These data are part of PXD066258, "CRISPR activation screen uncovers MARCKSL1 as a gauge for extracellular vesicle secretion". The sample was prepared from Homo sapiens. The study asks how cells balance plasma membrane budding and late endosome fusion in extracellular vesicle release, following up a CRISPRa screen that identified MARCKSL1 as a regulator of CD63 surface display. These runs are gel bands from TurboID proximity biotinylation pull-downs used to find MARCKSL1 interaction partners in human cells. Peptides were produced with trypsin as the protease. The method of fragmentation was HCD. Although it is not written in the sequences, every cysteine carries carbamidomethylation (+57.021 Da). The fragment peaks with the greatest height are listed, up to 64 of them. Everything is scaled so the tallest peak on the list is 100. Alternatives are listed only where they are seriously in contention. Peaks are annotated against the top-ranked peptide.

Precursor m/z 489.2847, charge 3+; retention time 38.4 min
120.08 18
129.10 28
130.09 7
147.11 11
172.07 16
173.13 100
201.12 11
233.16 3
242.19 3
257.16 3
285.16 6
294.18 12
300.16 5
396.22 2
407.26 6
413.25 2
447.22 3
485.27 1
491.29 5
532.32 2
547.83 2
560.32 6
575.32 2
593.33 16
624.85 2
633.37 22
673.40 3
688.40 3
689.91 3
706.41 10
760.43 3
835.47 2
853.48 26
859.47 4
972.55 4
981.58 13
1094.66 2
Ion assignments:
mz,ion
147.11,y(1)
294.18,y(2)
407.26,y(3)
593.33,y(5)
706.41,y(6)
853.48,y(7)
981.58,y(8)
491.29,y(8) 2+
1094.66,y(9)
547.83,y(9) 2+
633.37,y(11) 2+
689.91,y(12) 2+
201.12,b(2)
485.27,b(5)
760.43,b(7)
129.10,y(1)-H2O
130.09,y(1)-NH3
575.32,y(5)-H2O
688.40,y(6)-H2O
835.47,y(7)-H2O
624.85,y(11)-NH3 2+
173.13,a(2)
172.07,int GN
242.19,int IK
285.16,int IGN
300.16,int IGE
413.25,int GNIK
447.22,int FIGE
120.08,imm. F
Best candidate: SIGNIKFIGELFK
Estimated confidence: 0.50
Runners-up: SLGNIKFIGELFK (prob. 0.50)
Mass alone cannot separate the I and L versions.
Observed mass: 1464.832 Da